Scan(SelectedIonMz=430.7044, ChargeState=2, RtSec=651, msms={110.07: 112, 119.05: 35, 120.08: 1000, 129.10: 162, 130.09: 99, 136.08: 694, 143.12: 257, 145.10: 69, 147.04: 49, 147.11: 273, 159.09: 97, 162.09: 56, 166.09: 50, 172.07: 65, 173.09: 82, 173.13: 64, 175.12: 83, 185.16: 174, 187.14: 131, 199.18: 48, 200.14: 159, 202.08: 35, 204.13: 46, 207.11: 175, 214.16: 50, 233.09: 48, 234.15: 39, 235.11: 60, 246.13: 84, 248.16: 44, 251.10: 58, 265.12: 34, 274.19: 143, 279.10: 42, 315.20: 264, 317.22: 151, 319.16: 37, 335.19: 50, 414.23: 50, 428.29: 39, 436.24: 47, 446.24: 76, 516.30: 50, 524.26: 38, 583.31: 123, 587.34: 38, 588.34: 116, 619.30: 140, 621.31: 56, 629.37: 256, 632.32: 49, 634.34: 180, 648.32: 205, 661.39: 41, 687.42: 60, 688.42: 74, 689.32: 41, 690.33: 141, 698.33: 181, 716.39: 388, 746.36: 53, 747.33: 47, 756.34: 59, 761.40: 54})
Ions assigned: 274.19 = y2 | 159.09 = imm W | 175.12 = y1 | 446.24 = y4 | 172.07 = b2 | 746.36 = y7 | 632.32 = y5
Suggested sequence: NGGWGDVR (fairly confident)
Mods: none
Molecular formula: C36H53N13O12
Precursor error: +0.7 ppm
Explained intensity: 7%
Residues whose order the peaks leave open: G5-D6

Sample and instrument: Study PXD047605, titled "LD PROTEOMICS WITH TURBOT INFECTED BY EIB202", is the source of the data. Taxon: Scophthalmus maximus. Sample conditions: material: liver lipid droplets; time: 48 hours post-injection; treatment: PBS injection (control). Digestion enzyme: trypsin. Spectra from Q Exactive HF, fragmentation method HCD.